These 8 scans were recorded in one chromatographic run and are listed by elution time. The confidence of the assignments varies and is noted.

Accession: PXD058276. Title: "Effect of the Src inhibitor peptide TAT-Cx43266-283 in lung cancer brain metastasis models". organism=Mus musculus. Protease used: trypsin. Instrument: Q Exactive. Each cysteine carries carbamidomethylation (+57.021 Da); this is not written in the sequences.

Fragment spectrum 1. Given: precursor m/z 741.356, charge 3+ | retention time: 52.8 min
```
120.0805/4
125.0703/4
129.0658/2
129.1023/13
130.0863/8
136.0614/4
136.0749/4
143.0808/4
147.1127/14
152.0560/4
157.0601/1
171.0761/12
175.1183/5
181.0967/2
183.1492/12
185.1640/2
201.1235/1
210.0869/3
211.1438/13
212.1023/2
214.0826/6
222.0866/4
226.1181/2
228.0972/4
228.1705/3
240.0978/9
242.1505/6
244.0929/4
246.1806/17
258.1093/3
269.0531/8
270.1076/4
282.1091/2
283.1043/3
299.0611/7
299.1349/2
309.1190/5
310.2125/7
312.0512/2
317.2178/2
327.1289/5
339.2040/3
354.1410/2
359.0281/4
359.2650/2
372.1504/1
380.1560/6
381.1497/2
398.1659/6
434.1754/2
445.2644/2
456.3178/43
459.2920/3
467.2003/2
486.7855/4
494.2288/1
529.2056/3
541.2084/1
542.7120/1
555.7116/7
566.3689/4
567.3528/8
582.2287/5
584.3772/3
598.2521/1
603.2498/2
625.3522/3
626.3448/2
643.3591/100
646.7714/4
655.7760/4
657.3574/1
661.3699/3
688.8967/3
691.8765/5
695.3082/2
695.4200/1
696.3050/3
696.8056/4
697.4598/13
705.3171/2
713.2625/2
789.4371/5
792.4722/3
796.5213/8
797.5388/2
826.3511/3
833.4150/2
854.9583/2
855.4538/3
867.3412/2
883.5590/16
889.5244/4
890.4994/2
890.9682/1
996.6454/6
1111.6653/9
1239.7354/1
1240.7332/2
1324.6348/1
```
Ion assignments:
m/z 147.1127: y1 +K
m/z 246.1806: y2 +V
m/z 359.2650: y3 +I
m/z 456.3178: y4 +P
m/z 584.3772: y5 +Q
m/z 697.4598: y6 +I
m/z 796.5213: y7 +V
m/z 883.5590: y8 +S
m/z 996.6454: y9 +L
m/z 1111.6653: y10 +D
m/z 1239.7354: y11 +Q
m/z 688.8967: y12++ +H
m/z 789.4371: y15++ +GGS
m/z 854.9583: y16++ +M
m/z 269.0531: b2 +S[Phospho]T
m/z 129.1023: y1-H2O
m/z 130.0863: y1-NH3
m/z 228.1705: y2-H2O
m/z 567.3528: y5-NH3
m/z 171.0761: b2-H3PO4
m/z 258.1093: b3-H3PO4
m/z 310.2125: int PIV
m/z 339.2040: int IQP
m/z 381.1497: int HQD
m/z 855.4538: y16++ isotope
m/z 1240.7332: y11 isotope
Match: S[Phospho]TSSAMGGSHQDLSVIQPIVK (toss-up) or ST[Phospho]SSAMGGSHQDLSVIQPIVK (toss-up)
The fragments leave the site open.
Species: Mus musculus

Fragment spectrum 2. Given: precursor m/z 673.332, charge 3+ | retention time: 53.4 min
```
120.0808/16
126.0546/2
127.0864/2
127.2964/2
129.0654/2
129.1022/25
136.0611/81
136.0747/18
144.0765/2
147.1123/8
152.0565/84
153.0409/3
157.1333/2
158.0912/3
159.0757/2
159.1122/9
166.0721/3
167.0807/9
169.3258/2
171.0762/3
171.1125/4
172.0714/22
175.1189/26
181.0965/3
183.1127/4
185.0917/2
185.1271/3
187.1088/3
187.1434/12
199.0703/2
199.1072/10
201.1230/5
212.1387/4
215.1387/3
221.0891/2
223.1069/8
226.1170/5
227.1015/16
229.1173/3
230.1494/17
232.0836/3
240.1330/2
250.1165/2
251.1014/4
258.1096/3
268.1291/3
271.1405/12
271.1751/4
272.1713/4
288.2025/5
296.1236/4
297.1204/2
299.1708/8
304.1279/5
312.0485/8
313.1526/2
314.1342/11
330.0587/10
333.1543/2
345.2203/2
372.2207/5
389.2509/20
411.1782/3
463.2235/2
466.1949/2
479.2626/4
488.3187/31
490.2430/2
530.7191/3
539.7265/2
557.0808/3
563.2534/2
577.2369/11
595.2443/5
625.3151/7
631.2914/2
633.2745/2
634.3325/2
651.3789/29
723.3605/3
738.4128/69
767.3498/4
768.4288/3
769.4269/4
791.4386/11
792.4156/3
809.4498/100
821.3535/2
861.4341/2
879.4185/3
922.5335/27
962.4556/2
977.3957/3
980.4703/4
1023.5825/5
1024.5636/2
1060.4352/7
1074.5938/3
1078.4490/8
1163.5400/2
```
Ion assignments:
m/z 175.1189: y1 +R
m/z 288.2025: y2 +L
m/z 389.2509: y3 +T
m/z 488.3187: y4 +V
m/z 651.3789: y5 +Y
m/z 738.4128: y6 +S
m/z 809.4498: y7 +A
m/z 922.5335: y8 +I
m/z 1023.5825: y9 +T
m/z 230.1494: b2 +TK
m/z 595.2443: b5 +S[Phospho]PT
m/z 411.1782: b7++ +PE
m/z 158.0912: y1-NH3
m/z 271.1751: y2-NH3
m/z 372.2207: y3-NH3
m/z 791.4386: y7-H2O
m/z 212.1387: b2-H2O
m/z 299.1708: b3-H3PO4
m/z 577.2369: b5-H2O
m/z 723.3605: b7-H3PO4
m/z 977.3957: b9-H2O
m/z 1078.4490: b10-H2O
m/z 539.7265: b10-H2O++
m/z 157.1333: int IA-CO
m/z 159.0757: int AS
m/z 171.1125: int PT-CO
m/z 181.0965: int PT-H2O
m/z 183.1127: int VT-H2O
m/z 185.1271: int IA
m/z 187.1434: int TI-CO
m/z 199.1072: int PT
m/z 201.1230: int VT
m/z 215.1387: int TI
m/z 223.1069: int SY-CO
m/z 227.1015: int PE
m/z 251.1014: int SY
m/z 296.1236: int PES-H2O
m/z 314.1342: int PES
m/z 136.0747: Y immonium
Match: TKS[Phospho]PTPESSTIASYVTLR (very likely) or TKSPT[Phospho]PESSTIASYVTLR (long shot)
The fragments leave the site open.
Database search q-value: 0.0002; Species: Mus musculus; Residues the ladder does not order: T1-K2, S3-T5, P6-E7

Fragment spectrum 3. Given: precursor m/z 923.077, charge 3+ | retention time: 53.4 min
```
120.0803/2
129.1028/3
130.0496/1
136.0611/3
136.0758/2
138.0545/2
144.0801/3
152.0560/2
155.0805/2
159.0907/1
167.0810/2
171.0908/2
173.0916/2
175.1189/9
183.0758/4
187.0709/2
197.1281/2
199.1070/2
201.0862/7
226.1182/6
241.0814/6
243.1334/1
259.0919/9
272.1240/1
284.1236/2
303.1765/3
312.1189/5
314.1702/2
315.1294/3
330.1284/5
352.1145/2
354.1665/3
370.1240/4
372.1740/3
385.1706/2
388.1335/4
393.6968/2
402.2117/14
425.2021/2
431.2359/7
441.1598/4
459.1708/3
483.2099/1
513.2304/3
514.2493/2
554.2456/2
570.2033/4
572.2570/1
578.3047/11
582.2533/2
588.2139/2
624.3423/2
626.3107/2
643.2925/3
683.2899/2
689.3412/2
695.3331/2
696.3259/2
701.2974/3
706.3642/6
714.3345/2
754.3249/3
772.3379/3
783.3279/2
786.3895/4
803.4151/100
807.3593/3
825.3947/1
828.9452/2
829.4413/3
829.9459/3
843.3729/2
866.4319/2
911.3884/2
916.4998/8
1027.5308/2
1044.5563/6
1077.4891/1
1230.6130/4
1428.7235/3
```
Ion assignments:
m/z 175.1189: y1 +R
m/z 303.1765: y2 +Q
m/z 431.2359: y3 +Q
m/z 578.3047: y4 +F
m/z 706.3642: y5 +Q
m/z 803.4151: y6 +P
m/z 402.2117: y6++
m/z 916.4998: y7 +I
m/z 1044.5563: y8 +Q
m/z 1230.6130: y10 +GE
m/z 1428.7235: y12 +PT
m/z 201.0862: b2 +EA
m/z 330.1284: b3 +E
m/z 459.1708: b4 +E
m/z 588.2139: b5 +E
m/z 701.2974: b6 +L
m/z 772.3379: b7 +A
m/z 843.3729: b8 +A
m/z 689.3412: y5-NH3
m/z 786.3895: y6-NH3
m/z 393.6968: y6-NH3++
m/z 1027.5308: y8-NH3
m/z 183.0758: b2-H2O
m/z 312.1189: b3-H2O
m/z 441.1598: b4-H2O
m/z 570.2033: b5-H2O
m/z 683.2899: b6-H2O
m/z 754.3249: b7-H2O
m/z 173.0916: a2
m/z 187.0709: int GE
m/z 199.1070: int PT
m/z 226.1182: int PQ
m/z 241.0814: int EE-H2O
m/z 243.1334: int EL
m/z 259.0919: int EE
m/z 314.1702: int ELA
m/z 315.1294: int GEQ
m/z 354.1665: int EEL-H2O
m/z 370.1240: int EEE-H2O
m/z 372.1740: int EEL
m/z 385.1706: int PTGE
m/z 388.1335: int EEE
m/z 513.2304: int PTGEQ
m/z 626.3107: int PTGEQI
m/z 120.0803: F immonium
Match: EAEEELAASGGQS[Phospho]PTGEQIPQFQQR (likely) or EAEEELAAS[Phospho]GGQSPTGEQIPQFQQR (long shot)
The fragments leave the site open.
Species: Mus musculus

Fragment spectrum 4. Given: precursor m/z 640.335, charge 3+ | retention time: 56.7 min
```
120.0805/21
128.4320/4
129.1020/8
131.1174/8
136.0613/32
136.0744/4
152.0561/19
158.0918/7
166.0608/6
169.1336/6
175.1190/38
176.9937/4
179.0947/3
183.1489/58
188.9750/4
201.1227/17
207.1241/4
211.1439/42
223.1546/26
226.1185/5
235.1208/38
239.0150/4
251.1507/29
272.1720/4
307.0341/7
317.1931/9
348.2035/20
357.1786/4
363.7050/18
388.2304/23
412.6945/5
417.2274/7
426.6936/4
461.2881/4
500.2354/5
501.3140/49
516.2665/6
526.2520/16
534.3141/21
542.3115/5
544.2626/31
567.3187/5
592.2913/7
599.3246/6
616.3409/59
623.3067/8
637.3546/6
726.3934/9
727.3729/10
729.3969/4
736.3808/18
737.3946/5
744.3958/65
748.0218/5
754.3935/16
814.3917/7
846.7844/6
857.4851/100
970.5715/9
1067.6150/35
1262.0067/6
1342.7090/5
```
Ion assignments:
m/z 175.1190: y1 +R
m/z 317.1931: y3 +AA
m/z 388.2304: y4 +A
m/z 501.3140: y5 +L
m/z 616.3409: y6 +D
m/z 744.3958: y7 +Q
m/z 857.4851: y8 +L
m/z 970.5715: y9 +L
m/z 1067.6150: y10 +P
m/z 534.3141: y10++
m/z 211.1439: b2 +LP
m/z 348.2035: b3 +H
m/z 461.2881: b4 +I
m/z 426.6936: b7++ +SS[Phospho]H
m/z 158.0918: y1-NH3
m/z 726.3934: y7-H2O
m/z 727.3729: y7-NH3
m/z 637.3546: y12-H3PO4++
m/z 754.3935: b7-H3PO4
m/z 183.1489: a2
m/z 201.1227: int IS
m/z 207.1241: int PH-CO
m/z 223.1546: int HI-CO
m/z 235.1208: int PH
m/z 251.1507: int HI
m/z 357.1786: int LQD
Match: LPHISS[Phospho]HPLLQDLAAAR (likely) or LPHIS[Phospho]SHPLLQDLAAAR (long shot)
The fragments leave the site open.
Species: Mus musculus

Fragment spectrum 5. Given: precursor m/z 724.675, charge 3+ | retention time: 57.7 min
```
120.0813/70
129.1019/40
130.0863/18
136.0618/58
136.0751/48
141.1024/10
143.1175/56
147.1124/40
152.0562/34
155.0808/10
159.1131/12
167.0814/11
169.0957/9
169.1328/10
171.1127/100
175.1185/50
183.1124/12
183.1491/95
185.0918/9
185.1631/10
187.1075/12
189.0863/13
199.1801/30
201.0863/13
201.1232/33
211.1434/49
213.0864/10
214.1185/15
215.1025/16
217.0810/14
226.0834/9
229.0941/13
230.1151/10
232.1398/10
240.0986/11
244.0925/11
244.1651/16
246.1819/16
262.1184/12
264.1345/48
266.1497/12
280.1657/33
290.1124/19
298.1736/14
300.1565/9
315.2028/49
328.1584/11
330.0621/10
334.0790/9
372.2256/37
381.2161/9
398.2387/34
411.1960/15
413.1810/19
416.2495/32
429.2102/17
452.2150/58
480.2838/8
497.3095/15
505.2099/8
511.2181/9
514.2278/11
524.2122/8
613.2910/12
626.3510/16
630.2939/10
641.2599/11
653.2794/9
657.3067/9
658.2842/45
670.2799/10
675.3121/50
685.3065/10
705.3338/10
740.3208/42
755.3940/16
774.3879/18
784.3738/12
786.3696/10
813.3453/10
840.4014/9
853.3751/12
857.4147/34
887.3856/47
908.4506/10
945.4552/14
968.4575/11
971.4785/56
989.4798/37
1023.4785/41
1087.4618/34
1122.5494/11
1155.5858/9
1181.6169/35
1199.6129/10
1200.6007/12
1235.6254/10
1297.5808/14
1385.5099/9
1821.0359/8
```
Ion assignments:
m/z 147.1124: y1 +K
m/z 246.1819: y2 +V
m/z 413.1810: y3 +S[Phospho]
m/z 514.2278: y4 +T
m/z 613.2910: y5 +V
m/z 1087.4618: y9
m/z 1297.5808: y11 +PL
m/z 171.1127: b2 +VA
m/z 300.1565: b3 +E
m/z 675.3121: b6 +FNN
m/z 774.3879: b7 +V
m/z 129.1019: y1-H2O
m/z 130.0863: y1-NH3
m/z 315.2028: y3-H3PO4
m/z 416.2495: y4-H3PO4
m/z 853.3751: y7-H2O
m/z 989.4798: y9-H3PO4
m/z 1199.6129: y11-H3PO4
m/z 429.2102: b4-H2O
m/z 657.3067: b6-H2O
m/z 658.2842: b6-NH3
m/z 857.4147: b8-H2O
m/z 1155.5858: b11-NH3
m/z 143.1175: a2
m/z 685.3065: int PLSEEE
m/z 120.0813: F immonium
Match: VAEFNNVTPLSEEEVTS[Phospho]VK (near certain)
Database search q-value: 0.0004; Species: Mus musculus; Residues the ladder does not order: V1-A2, F4-N6, P9-L10, S11-E14

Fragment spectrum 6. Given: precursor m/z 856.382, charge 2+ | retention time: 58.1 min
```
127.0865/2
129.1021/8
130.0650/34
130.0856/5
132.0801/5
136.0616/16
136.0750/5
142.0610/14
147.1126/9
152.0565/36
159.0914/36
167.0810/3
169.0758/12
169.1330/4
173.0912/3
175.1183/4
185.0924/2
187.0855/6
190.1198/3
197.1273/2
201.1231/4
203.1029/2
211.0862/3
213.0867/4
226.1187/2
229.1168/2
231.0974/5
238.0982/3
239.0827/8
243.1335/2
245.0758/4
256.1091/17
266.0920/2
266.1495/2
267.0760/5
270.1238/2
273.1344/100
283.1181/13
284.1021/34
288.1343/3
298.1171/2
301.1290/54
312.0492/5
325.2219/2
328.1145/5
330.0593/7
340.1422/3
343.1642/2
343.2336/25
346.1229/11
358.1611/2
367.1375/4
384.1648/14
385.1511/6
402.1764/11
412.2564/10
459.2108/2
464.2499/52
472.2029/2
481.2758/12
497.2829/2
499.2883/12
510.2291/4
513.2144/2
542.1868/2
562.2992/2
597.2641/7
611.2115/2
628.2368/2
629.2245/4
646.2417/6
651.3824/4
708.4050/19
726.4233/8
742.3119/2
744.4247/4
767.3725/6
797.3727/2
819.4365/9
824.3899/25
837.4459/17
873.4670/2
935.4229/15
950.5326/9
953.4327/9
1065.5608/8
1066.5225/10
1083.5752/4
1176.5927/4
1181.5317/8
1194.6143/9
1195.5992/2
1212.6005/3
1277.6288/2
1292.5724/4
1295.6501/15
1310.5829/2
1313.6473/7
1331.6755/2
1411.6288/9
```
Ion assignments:
m/z 147.1126: y1 +K
m/z 343.2336: y3 +PV
m/z 510.2291: y4 +S[Phospho]
m/z 597.2641: y5 +S
m/z 767.3725: y7 +GI
m/z 824.3899: y8 +G
m/z 953.4327: y9 +E
m/z 1066.5225: y10 +I
m/z 1181.5317: y11 +D
m/z 1310.5829: y12 +E
m/z 1411.6288: y13 +T
m/z 301.1290: b2 +NW
m/z 402.1764: b3 +T
m/z 646.2417: b5 +ED
m/z 129.1021: y1-H2O
m/z 130.0856: y1-NH3
m/z 325.2219: y3-H2O
m/z 412.2564: y4-H3PO4
m/z 499.2883: y5-H3PO4
m/z 935.4229: y9-H2O
m/z 1083.5752: y11-H3PO4
m/z 1212.6005: y12-H3PO4
m/z 1292.5724: y12-H2O
m/z 1313.6473: y13-H3PO4
m/z 283.1181: b2-H2O
m/z 284.1021: b2-NH3
m/z 384.1648: b3-H2O
m/z 385.1511: b3-NH3
m/z 513.2144: b4-H2O
m/z 628.2368: b5-H2O
m/z 629.2245: b5-NH3
m/z 273.1344: a2
m/z 169.1330: int PV-CO
m/z 197.1273: int PV
m/z 201.1231: int IS
m/z 203.1029: int TE-CO
m/z 213.0867: int TE-H2O
m/z 229.1168: int DI
m/z 231.0974: int TE
m/z 243.1335: int IE
m/z 245.0758: int ED
m/z 270.1238: int WT-H2O
m/z 288.1343: int WT
m/z 328.1145: int TED-H2O
m/z 346.1229: int TED
m/z 358.1611: int EDI
m/z 459.2108: int TEDI
m/z 159.0914: W immonium
Match: NWTEDIEGGISS[Phospho]PVK (near certain)
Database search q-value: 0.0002; Species: Mus musculus; Residues the ladder does not order: N1-W2, G9-I10, P13-V14

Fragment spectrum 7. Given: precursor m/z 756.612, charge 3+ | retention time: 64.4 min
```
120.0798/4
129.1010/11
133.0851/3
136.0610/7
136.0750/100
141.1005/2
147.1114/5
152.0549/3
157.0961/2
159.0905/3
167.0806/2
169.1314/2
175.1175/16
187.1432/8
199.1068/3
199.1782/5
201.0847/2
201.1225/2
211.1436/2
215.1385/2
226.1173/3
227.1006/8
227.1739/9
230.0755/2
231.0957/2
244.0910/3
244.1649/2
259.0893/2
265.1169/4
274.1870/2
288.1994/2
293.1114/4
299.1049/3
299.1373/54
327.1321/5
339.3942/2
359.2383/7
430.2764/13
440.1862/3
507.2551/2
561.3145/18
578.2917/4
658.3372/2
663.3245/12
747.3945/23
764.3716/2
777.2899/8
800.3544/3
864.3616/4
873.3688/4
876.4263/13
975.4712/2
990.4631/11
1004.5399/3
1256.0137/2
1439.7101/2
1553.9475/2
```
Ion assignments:
m/z 175.1175: y1 +R
m/z 288.1994: y2 +L
m/z 359.2383: y3 +A
m/z 430.2764: y4 +A
m/z 561.3145: y5 +M
m/z 747.3945: y6 +W
m/z 876.4263: y7 +E
m/z 1004.5399: y8 +K
m/z 327.1321: b2 +YY
m/z 299.1373: a2
m/z 231.0957: int EE-CO
m/z 259.0893: int EE
m/z 265.1169: int YE-CO
m/z 293.1114: int YE
m/z 136.0750: Y immonium
m/z 159.0905: W immonium
Match: YYEEDS[Phospho]DS[Phospho]DKEWMAALR (near certain)
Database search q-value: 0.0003; Species: Mus musculus; Residues the ladder does not order: E3-D9

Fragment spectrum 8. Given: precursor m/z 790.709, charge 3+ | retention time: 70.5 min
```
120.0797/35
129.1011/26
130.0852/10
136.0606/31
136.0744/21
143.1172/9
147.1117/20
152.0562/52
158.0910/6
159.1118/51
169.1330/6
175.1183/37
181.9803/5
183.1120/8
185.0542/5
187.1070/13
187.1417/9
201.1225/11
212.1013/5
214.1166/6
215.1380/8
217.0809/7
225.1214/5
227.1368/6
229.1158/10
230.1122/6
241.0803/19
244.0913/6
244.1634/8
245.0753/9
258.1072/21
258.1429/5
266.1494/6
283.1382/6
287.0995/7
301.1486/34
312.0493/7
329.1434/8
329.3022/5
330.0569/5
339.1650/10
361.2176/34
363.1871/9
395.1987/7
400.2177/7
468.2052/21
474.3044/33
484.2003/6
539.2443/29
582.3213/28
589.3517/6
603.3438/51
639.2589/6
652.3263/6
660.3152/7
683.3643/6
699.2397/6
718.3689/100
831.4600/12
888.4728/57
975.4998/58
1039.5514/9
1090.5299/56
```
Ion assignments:
m/z 175.1183: y1 +R
m/z 361.2176: y3 +SV
m/z 474.3044: y4 +L
m/z 603.3438: y5 +E
m/z 718.3689: y6 +D
m/z 831.4600: y7 +L
m/z 888.4728: y8 +G
m/z 975.4998: y9 +S
m/z 1090.5299: y10 +D
m/z 187.1070: b2 +SV
m/z 301.1486: b3 +N
m/z 400.2177: b4 +V
m/z 158.0910: y1-NH3
m/z 283.1382: b3-H2O
m/z 582.3213: b6-H3PO4
m/z 683.3643: b7-H3PO4
m/z 159.1118: a2
m/z 183.1120: int LS-H2O
m/z 187.1417: int LT-CO
m/z 201.1225: int LS
m/z 212.1013: int TQ-H2O
m/z 214.1166: int VN
m/z 215.1380: int LT
m/z 217.0809: int DE-CO
m/z 229.1158: int LD
m/z 230.1122: int TQ
m/z 245.0753: int DE
m/z 258.1072: int QE
m/z 258.1429: int SGL
Match: SVNVS[Phospho]LTQEELDSGLDELSVR (very likely) or SVNVSLT[Phospho]QEELDSGLDELSVR (long shot)
The fragments leave the site open.
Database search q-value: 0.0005; Species: Mus musculus; Residues the ladder does not order: S1-V2, S5-L11, S19-V20